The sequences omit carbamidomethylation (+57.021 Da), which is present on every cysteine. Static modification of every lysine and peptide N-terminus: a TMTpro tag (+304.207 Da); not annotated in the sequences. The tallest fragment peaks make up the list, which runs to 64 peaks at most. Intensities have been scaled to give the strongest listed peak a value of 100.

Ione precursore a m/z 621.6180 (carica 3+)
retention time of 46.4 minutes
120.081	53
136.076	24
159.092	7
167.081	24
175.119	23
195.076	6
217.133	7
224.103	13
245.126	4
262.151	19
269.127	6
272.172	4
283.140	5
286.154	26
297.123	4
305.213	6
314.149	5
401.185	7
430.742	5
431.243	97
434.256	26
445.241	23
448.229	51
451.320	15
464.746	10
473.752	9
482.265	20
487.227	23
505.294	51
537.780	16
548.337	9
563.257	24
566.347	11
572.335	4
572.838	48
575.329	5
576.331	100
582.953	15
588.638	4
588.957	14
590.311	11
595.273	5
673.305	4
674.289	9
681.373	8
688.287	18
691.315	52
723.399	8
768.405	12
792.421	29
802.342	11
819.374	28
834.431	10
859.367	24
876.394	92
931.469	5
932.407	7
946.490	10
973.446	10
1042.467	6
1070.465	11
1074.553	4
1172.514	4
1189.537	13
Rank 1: EAAFS(ph)PGQQDWSR, confident, 99%
PTMs: phosphorylation on S5 | Elemental formula: C72[13C]7H117N20[15N]2O28P | Mass error: +0.0 ppm | Intensity explained: 60% | Bonds covered: 12 of 12 | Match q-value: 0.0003 | Taxon: Homo sapiens | Measured neutral mass: 1861.832 Da
Ion assignments: 120.081 is Imm-F, 159.092 is Imm-W, 175.119 is y1, 245.126 is y2-NH3, 262.151 is y2, 283.140 is internal PGQ, 305.213 is cleaved tag, 401.185 is y6-H2O 2+, 434.256 is b1, 448.229 is y3, 487.227 is y8 2+, 505.294 is b2, 548.337 is a3, 563.257 is y4, 576.331 is b3, 588.957 is parent-H3PO4 3+, 595.273 is y10-H3PO4 2+, 673.305 is y5-H2O, 674.289 is y5-NH3, 691.315 is y5, 723.399 is b4, 792.421 is b5-H3PO4, 802.342 is y6-NH3, 819.374 is y6, 859.367 is y7-NH3, 876.394 is y7, 946.490 is b7-H3PO4, 973.446 is y8, 1042.467 is y9-H3PO4, 1074.553 is b8-H3PO4, 1189.537 is y10-H3PO4

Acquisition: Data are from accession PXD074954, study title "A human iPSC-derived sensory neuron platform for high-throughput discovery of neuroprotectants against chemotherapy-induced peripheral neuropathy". Sample species: Homo sapiens. Sample conditions: run type: fraction series; extract: Fe-NTA phosphopeptide enrichment; fraction: 9. Enzyme: trypsin. Tandem mass spectra were obtained on Orbitrap Ascend by means of HCD fragmentation.